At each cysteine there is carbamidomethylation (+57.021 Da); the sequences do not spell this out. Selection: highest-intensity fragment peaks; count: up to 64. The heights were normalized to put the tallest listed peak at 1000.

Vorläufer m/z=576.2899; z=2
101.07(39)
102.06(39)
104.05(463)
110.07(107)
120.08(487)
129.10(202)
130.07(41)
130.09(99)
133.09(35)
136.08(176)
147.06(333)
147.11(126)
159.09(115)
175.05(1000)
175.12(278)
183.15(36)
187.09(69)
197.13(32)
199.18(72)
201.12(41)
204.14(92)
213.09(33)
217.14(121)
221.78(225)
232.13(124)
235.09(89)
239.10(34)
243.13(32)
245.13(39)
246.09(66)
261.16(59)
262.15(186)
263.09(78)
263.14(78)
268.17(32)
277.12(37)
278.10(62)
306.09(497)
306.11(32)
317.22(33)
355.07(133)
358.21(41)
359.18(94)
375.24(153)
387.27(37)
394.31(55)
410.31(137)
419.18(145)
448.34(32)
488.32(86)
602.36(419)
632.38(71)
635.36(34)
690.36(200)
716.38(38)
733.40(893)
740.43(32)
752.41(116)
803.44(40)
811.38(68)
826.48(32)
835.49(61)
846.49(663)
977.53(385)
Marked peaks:
* 104.05 = immonium M
* 147.06 = a1
* 175.05 = b1
* 175.12 = y1
* 201.12 = int IS
* 217.14 = int ML-CO
* 245.13 = int ML
* 246.09 = int MN
* 262.15 = y2
* 278.10 = a2
* 306.09 = b2
* 358.21 = y3-NH3
* 359.18 = int LMN
* 375.24 = y3
* 419.18 = b3
* 488.32 = y4
* 602.36 = y5
* 716.38 = y6-NH3
* 733.40 = y6
* 846.49 = y7
* 977.53 = y8
Match: (carb)-MMLMNLISR
P(correct): 99%
Modifications: carbamylation on the N-terminus | Formula: C47H86N14O13S3 | Theoretical neutral mass: 1150.5661 Da | Precursor mass error: -0.7 ppm | Backbone bonds with an ion: 8 of 8 | Taxon: Homo sapiens | Observed mass: 1150.565 Da | Order not fixed by the main ion series: none

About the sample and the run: Species: Homo sapiens. enzyme=trypsin. Precursors were fragmented using HCD.